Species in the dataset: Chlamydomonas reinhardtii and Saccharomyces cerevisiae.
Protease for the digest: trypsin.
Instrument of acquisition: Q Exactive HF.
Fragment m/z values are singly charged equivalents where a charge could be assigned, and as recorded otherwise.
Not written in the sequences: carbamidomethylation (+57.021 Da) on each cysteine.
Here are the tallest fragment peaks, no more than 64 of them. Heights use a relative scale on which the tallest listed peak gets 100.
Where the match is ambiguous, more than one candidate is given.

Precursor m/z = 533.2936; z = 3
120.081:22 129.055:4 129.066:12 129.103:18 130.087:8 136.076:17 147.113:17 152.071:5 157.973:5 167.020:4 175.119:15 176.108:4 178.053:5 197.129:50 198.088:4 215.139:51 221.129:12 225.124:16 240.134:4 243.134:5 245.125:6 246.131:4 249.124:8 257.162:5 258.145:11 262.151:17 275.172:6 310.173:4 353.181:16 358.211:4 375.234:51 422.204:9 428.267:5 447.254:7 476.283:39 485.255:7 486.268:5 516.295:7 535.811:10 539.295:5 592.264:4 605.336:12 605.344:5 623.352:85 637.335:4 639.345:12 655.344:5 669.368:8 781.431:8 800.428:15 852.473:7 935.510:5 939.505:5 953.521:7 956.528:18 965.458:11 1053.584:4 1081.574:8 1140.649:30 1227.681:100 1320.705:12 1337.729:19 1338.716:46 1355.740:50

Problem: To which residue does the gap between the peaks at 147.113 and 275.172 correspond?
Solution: The spacing of 128.059 matches glutamine (Q), whose residue mass is 128.059.

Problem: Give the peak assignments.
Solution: 129.066 internal AG | 129.103 y1-H2O+ | 130.087 y1-NH3+ | 147.113 y1+ | 215.139 a2+ | 225.124 b2-H2O+ | 243.134 b2+ | 257.162 y2-H2O+ | 258.145 y2-NH3+ | 275.172 y2+ | 353.181 b3-H2O+ | 358.211 y3-H2O+ | 447.254 y4+ | 605.336 y12-H2O++ | 669.368 y13-H2O++ | 800.428 y8+ | 939.505 y9-NH3+ | 956.528 y9+ | 1140.649 y11+ | 1227.681 y12+ | 1337.729 y13-H2O+ | 1338.716 y13-NH3+ | 1355.740 y13+

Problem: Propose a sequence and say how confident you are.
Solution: EIQSAIRPAGQATQK, probability 99%

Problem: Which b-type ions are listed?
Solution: b2.

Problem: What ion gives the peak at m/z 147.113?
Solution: m/z 147.113 is y1+: the last residue (K), charge 1+.

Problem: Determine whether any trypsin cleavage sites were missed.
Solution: Zero.

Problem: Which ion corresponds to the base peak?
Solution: Identity of m/z 1227.681: y12+ - the last 12 residues (SAIRPAGQATQK), charge 1+.